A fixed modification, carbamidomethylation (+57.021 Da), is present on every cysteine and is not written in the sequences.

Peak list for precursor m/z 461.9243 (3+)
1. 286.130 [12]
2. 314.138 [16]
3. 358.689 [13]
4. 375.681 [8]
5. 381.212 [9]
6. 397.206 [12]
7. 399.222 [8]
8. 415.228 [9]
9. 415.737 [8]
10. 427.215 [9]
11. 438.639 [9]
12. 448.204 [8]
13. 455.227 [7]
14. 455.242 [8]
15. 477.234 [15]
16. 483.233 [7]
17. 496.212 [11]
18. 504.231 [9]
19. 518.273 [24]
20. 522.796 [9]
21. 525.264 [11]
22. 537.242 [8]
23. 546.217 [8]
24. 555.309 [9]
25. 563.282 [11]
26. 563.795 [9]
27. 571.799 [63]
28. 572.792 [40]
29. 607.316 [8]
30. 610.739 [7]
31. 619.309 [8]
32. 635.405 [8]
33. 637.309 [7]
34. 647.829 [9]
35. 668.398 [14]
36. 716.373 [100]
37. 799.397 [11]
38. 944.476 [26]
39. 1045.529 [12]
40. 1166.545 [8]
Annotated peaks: 716.373 [y6] | 571.799 [y10++] | 944.476 [y8] | 518.273 [y4] | 668.398 [b6] | 358.689 [y6++] | 1045.529 [y9] | 563.282 [y10-NH3++] | 415.228 [y7++] | 555.309 [b5] | 427.215 [int(IPTD)] | 381.212 [y3] | 619.309 [y5] | 483.233 [int(PTHF)]
Candidates:
1) KIPTDLPTHFSK (99%)
PTMs: none
Calculated mass: 1382.7558 Da
Precursor error: -3.4 ppm
Backbone bonds with an ion: 8 of 11
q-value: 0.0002
Precursor neutral mass: 1382.751 Da
Order not fixed by the main ion series: K1-I2, F10-K12

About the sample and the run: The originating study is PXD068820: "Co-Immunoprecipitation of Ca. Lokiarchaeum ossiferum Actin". Organism: Candidatus Lokiarchaeum ossiferum. Experimental condition: material: formaldehyde-crosslinked cell lysate; treatment: anti-Lokiactin antibody pull-down; extract: immunoprecipitation, on-bead digest. The proteins underwent trypsin digestion. Spectra were acquired on timsTOF HT.